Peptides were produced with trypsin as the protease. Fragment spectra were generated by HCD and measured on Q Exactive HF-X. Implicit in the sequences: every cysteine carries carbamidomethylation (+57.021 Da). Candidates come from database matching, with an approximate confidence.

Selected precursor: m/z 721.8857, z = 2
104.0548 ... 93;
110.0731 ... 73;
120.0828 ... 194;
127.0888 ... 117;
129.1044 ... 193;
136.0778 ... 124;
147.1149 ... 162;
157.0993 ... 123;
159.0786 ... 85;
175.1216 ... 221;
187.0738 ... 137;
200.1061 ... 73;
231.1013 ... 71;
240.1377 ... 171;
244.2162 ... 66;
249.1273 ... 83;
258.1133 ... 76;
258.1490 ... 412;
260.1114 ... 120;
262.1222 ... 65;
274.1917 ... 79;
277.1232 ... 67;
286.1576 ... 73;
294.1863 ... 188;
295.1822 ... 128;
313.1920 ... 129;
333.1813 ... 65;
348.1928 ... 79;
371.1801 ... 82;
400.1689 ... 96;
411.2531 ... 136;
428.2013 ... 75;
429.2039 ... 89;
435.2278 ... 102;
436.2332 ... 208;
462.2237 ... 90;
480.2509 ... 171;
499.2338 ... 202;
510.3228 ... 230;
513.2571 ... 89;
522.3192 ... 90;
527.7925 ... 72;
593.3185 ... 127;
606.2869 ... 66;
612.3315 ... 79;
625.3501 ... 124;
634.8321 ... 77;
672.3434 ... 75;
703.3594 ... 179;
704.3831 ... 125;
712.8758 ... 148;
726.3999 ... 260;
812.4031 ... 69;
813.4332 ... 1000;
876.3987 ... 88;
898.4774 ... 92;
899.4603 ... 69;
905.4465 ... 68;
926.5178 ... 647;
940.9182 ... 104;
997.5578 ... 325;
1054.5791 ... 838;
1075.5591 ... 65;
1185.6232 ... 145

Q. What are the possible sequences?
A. VGTMGALSTDVHVR, probability 0.99

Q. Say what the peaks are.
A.
175.1216 → y1
274.1917 → y2
411.2531 → y3
510.3228 → y4
625.3501 → y5
726.3999 → y6
813.4332 → y7
926.5178 → y8
997.5578 → y9
1054.5791 → y10
527.7925 → y10++
1185.6232 → y11
593.3185 → y11++
672.3434 → y13++
157.0993 → b2
258.1490 → b3
634.8321 → y12-H2O++
240.1377 → b3-H2O
371.1801 → b4-H2O
428.2013 → b5-H2O
612.3315 → b7-H2O
129.1044 → a2
712.8758 → parent-H2O++
159.0786 → int GT
260.1114 → int MGA
104.0548 → imm M
110.0731 → imm H

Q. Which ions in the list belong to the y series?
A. y1, y2, y3, y4, y5, y6, y7, y8, y9, y10, y11 and y13.

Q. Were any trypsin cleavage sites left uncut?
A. No missed sites.